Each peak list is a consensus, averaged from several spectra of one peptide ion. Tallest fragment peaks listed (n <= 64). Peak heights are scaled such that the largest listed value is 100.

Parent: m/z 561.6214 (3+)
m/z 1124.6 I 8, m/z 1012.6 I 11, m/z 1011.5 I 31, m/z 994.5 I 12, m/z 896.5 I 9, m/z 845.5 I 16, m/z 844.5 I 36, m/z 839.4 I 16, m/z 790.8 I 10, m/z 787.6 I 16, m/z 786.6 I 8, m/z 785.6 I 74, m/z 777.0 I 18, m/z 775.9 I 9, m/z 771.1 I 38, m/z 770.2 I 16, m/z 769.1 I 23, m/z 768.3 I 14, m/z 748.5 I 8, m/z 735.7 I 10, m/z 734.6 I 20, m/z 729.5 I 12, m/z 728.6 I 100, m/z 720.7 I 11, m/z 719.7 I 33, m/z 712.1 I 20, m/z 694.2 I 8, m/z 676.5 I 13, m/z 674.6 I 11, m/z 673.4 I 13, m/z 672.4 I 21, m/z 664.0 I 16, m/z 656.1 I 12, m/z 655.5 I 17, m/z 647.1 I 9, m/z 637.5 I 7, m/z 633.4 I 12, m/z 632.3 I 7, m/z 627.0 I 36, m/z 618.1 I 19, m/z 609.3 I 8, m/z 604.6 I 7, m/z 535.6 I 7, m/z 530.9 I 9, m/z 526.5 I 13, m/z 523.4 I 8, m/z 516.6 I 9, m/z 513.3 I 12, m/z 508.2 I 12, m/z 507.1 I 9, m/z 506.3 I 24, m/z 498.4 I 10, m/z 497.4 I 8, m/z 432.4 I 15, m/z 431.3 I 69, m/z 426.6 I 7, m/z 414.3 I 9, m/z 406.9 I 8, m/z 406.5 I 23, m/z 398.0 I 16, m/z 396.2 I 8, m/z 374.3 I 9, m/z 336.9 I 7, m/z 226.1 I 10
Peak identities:
- 374.3: y3
- 431.3: y4
- 672.4: y6
- 336.9: y6^2
- 787.6: y7
- 844.5: y8
- 664.0: y11^2
- 728.6: y12^2
- 785.6: y13^2
- 513.3: b4
- 676.5: b5
- 839.4: b6
- 896.5: b7
- 1011.5: b8
- 506.3: b8^2
- 1124.6: b9
- 627.0: b10^2
- 712.1: b12^2
- 769.1: b13^2
- 497.4: b8-H2O^2
- 432.4: y4+i
- 845.5: y8+i
- 1012.6: b8+i
Best candidate: LNERYYGDLQGLNK, probability 99%
Modified residues: none
Matched intensity: 54%
Cleavages seen: 13 of 13
Source protein: Phosphoglycerate mutase (gpm1, P36623)
Position in protein: 91-104
Protein's organism: Schizosaccharomyces pombe

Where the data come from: The sample originates from Schizosaccharomyces pombe. Fragment ions were generated by CID. Expect fragment mass errors of up to 0.5 m/z.